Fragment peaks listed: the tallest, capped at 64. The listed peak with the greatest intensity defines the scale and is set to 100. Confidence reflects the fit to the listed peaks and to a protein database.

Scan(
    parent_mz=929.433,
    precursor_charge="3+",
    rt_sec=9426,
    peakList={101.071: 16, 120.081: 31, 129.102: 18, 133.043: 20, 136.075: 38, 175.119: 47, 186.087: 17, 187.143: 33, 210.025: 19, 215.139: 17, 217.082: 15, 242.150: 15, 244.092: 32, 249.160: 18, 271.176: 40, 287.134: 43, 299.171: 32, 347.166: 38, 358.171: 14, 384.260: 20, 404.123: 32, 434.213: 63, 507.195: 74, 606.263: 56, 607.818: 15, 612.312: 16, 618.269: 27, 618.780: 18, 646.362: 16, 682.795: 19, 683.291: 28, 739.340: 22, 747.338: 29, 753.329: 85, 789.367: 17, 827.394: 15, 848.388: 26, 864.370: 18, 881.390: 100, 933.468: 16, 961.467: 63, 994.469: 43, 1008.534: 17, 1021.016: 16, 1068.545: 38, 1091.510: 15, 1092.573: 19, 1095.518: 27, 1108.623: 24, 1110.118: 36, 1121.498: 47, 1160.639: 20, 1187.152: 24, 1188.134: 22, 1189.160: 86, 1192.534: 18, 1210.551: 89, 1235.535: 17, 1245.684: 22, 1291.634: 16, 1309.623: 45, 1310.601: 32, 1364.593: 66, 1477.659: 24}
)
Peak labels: [(101.071, "imm Q"), (120.081, "imm F"), (133.043, "imm C(cam)"), (136.075, "imm Y"), (175.119, "y_1"), (187.143, "int(TL-CO)"), (215.139, "int(TL)"), (217.082, "int(SE)"), (242.150, "int(LQ)"), (244.092, "int(GGE)"), (347.166, "y_3"), (404.123, "int(C(cam)GGE)"), (434.213, "b_3"), (507.195, "y_4"), (606.263, "y_5"), (618.269, "b_11(2+)"), (682.795, "b_12(2+)"), (683.291, "b_12(2+) iso1"), (739.340, "b_13(2+)"), (747.338, "b_6"), (753.329, "y_6"), (848.388, "b_7"), (864.370, "y_7-NH3"), (881.390, "y_7"), (933.468, "a_8"), (961.467, "b_8"), (994.469, "y_8"), (1095.518, "y_9"), (1121.498, "b_9"), (1192.534, "y_10-H2O"), (1210.551, "y_10"), (1235.535, "b_11"), (1309.623, "y_11"), (1364.593, "b_12"), (1477.659, "b_13")]
Interpretation: (carb)-AYRPSETLC(cam)GGELVDTLQFVC(cam)GDR, probability 99%
Bonds covered: 17 of 23
Source protein: Insulin-like growth factor 2 (IGF2, P01344)
Protein positions: 25-48
Neutral mass: 2785.277 Da

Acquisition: Organism: Homo sapiens. The sample: material: UPS1 protein standard spike-in; dose: 600 fmol UPS1; method: Q Exactive shotgun LC-MS/MS. MS2 fragmentation method: HCD.